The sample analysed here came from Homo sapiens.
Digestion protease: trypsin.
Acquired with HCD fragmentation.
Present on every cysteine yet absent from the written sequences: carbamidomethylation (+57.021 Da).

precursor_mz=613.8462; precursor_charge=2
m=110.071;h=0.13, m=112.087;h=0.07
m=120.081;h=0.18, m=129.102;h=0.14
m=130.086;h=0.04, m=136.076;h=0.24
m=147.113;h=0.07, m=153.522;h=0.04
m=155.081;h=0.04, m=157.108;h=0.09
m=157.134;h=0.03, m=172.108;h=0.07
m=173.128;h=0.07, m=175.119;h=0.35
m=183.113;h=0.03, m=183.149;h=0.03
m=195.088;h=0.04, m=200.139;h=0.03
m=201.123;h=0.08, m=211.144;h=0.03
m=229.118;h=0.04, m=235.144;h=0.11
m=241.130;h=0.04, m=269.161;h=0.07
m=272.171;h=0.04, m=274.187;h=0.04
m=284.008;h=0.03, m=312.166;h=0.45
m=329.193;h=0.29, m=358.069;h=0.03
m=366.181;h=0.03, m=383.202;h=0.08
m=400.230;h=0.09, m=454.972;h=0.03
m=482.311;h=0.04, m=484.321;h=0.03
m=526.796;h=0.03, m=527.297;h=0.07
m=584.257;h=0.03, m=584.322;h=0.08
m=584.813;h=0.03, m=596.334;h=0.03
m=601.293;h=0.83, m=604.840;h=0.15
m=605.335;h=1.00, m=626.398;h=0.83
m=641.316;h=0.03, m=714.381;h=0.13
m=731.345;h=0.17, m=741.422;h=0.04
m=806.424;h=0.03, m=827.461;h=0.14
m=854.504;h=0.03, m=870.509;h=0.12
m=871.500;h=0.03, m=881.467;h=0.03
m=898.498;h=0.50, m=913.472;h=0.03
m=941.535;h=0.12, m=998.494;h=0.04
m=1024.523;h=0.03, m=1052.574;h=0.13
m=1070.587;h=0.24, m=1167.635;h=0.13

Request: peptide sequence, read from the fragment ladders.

Given a precursor m/z of 613.8462 and a charge of 2+, the neutral mass equals 1225.678 Da.

y series, read from the C-terminus, starting from water plus a proton (19.018):
y1 175.119: +156.101 = R
y3 329.193: +154.074 = a gap that fits G + P (order open)
y4 400.230: +71.037 = A
y6 626.398: +226.168 = possibly L/I + L/I
y7 741.422: +115.024 = D
y8 854.504: +113.082 = L/I
y9 941.535: +87.031 = S
y10 1070.587: +129.052 = E
Going from the last y ion to the whole peptide (MH+): 156.10 = R

b series from the N-terminal end, starting value H+ (1.007):
b? 601.293: +600.286 = a gap (residues unknown)
b? 714.381: +113.088 = L/I
b? 827.461: +113.080 = L/I
b? 898.498: +71.037 = A
b? 1052.574: +154.076 = a gap that fits G + P (order open)
Going from the last b ion to the whole peptide (MH+ minus water): 156.10 = R

Combined: RESLDLLA[gap 154.076]R. These steps give only the mass of each gap. Read L as L or I.

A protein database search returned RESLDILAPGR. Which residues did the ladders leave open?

PG accounts for the 154.076 gap (calc. 154.074).
Peptide mass: 1225.678 Da (calculated).

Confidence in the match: 99%
Peak identities: imm(R-NH3) (112.087), internal PG (155.081), y1-H2O (157.108), internal SL-CO (173.128), y1 (175.119), internal SL-H2O (183.113), internal SL (201.123), internal LD (229.118), y3-NH3 (312.166), y3 (329.193), y4-NH3 (383.202), y4 (400.230), b10(2+) (526.796), b5 (601.293), prec-H2O(2+) (604.840), prec-NH3(2+) (605.335), y6 (626.398), b6 (714.381), y7 (741.422), b7 (827.461), y8 (854.504), a8 (870.509), b8-NH3 (881.467), b8 (898.498), y9 (941.535), b10 (1052.574), y10 (1070.587)